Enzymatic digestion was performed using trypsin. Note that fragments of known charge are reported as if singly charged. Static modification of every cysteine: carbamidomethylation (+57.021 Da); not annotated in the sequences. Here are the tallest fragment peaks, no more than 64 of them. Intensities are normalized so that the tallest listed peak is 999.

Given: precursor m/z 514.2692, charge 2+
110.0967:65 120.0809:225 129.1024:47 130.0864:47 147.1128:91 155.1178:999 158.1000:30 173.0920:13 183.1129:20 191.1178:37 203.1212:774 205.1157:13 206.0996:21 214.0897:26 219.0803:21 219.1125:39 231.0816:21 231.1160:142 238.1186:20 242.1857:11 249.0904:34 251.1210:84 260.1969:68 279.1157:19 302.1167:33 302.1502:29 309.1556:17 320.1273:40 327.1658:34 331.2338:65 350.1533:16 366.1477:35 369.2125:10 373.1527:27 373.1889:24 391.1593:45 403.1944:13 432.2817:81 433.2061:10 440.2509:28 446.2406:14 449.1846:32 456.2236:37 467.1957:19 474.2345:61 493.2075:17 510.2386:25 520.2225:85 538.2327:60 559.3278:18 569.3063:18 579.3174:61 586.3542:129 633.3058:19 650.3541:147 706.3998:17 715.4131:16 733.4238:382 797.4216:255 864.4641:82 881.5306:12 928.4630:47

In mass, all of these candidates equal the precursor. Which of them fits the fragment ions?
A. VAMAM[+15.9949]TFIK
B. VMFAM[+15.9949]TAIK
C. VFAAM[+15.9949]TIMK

Result: B, VMFAM[+15.9949]TAIK. The matched b and y ions number 6 for A, 9 for B and 2 for C.

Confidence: 99%
Peak identities: 120.0809: imm. F; 129.1024: y1-H2O; 130.0864: y1-NH3; 147.1128: y1; 173.0920: TA internal; 191.1178: FA-CO internal; 203.1212: a2; 219.0803: AM[+15.9949] internal; 219.1125: FA internal; 231.0816: M[+15.9949]T-H2O internal; 231.1160: b2; 242.1857: y2-H2O; 249.0904: M[+15.9949]T internal; 251.1210: MF-CO internal; 260.1969: y2; 279.1157: MF internal; 302.1167: AM[+15.9949]T-H2O internal; 320.1273: AM[+15.9949]T internal; 331.2338: y3; 350.1533: MFA internal; 366.1477: FAM[+15.9949] internal; 432.2817: y4; 456.2236: y8-NH3(2+); 467.1957: FAM[+15.9949]T internal; 579.3174: y5; 586.3542: y6-CH4SO; 633.3058: b6-CH4SO; 650.3541: y6; 733.4238: y7-CH4SO; 797.4216: y7; 864.4641: y8-CH4SO; 928.4630: y8